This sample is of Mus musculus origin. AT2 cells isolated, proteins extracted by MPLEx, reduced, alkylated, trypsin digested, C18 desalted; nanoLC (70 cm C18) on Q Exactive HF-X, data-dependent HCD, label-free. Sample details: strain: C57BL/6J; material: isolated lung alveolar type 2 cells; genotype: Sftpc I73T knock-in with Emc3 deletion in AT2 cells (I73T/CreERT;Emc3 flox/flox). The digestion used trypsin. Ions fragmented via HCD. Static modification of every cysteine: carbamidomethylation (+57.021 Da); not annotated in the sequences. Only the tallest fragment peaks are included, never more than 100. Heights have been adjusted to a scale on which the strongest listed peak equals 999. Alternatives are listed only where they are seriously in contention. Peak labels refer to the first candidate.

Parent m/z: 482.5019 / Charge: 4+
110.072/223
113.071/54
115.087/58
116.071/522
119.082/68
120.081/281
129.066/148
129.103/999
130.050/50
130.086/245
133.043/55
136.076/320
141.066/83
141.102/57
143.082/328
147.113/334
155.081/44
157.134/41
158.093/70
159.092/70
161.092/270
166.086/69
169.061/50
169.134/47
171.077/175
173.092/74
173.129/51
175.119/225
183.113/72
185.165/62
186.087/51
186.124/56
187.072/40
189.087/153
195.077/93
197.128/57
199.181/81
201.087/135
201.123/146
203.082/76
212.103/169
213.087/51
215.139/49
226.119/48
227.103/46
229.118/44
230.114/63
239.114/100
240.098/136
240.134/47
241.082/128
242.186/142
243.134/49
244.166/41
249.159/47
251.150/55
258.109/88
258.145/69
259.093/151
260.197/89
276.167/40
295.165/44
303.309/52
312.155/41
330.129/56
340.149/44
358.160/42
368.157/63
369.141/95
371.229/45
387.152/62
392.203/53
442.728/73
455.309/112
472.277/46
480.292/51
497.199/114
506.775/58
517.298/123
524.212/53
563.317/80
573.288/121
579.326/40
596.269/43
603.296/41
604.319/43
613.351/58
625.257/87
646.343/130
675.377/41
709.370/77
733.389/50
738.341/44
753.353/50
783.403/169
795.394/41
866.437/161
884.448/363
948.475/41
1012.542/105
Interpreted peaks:
mz,ion
147.113,y1
260.197,y2
517.298,y4
646.343,y5
783.403,y6
392.203,y6^2
884.448,y7
442.728,y7^2
1012.542,y8
506.775,y8^2
563.317,y9^2
189.087,b2
129.103,y1-H2O
130.086,y1-NH3
242.186,y2-H2O
371.229,y3-NH3
866.437,y7-H2O
171.077,b2-H2O
161.092,a2
240.098,int. GAE-H2O
258.109,int. GAE
330.129,int. AEE
340.149,int. EEV-H2O
358.160,int. EEV
368.157,int. THE
369.141,int. EEQ-H2O
387.152,int. EEQ
480.292,int. LKTH
497.199,int. THEE
524.212,int. HEEQ
110.072,imm(H)
Candidates, best first:
1) STQGAEEVLKTHEEQLK, firm
Modified residues: none | Elemental formula: C81H135N23O31 | Error: +4.7 ppm | Backbone bonds with an ion: 9 of 16 | From protein: Plectin (Plec, Q9QXS1) | Protein positions: 1242-1258 | Neutral mass: 1925.978 Da | Order taken from the database: S1-T2, Q3-V8, E14-Q15